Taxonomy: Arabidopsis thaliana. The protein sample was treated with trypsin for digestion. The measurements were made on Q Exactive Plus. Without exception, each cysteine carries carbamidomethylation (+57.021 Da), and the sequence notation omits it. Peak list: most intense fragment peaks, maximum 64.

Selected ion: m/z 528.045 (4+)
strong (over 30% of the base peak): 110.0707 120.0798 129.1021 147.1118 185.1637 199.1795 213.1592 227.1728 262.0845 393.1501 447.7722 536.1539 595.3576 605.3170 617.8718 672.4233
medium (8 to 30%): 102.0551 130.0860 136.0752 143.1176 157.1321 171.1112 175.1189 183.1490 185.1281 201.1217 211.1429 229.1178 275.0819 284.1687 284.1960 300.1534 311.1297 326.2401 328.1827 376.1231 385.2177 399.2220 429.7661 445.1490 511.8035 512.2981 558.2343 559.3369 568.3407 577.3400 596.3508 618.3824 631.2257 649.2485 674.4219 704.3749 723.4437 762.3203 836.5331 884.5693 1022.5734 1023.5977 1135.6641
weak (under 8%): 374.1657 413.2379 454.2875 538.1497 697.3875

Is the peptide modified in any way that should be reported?
No, there is none to report.

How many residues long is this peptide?
It contains 18 residues.

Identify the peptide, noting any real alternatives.
TCNCILIVLDAIKPITHK (confidence 0.99)

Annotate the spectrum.
147.1118 is y1 | 284.1687 is y2 | 385.2177 is y3 | 595.3576 is y5 | 723.4437 is y6 | 836.5331 is y7 | 454.2875 is y8^2+ | 1022.5734 is y9 | 511.8035 is y9^2+ | 1135.6641 is y10 | 568.3407 is y10^2+ | 617.8718 is y11^2+ | 674.4219 is y12^2+ | 262.0845 is b2 | 376.1231 is b3 | 536.1539 is b4 | 649.2485 is b5 | 762.3203 is b6 | 129.1021 is y1-18 | 130.0860 is y1-17 | 577.3400 is y5-18 | 559.3369 is y10-18^2+ | 631.2257 is b5-18 | 300.1534 is int(LDA) | 326.2401 is int(LIV) | 328.1827 is int(VLD) | 399.2220 is int(VLDA) | 413.2379 is int(LDAI) | 110.0707 is imm(H)

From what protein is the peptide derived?
Developmentally-regulated G-protein 3 (DRG3, Q9SVA6), residues 142 to 159.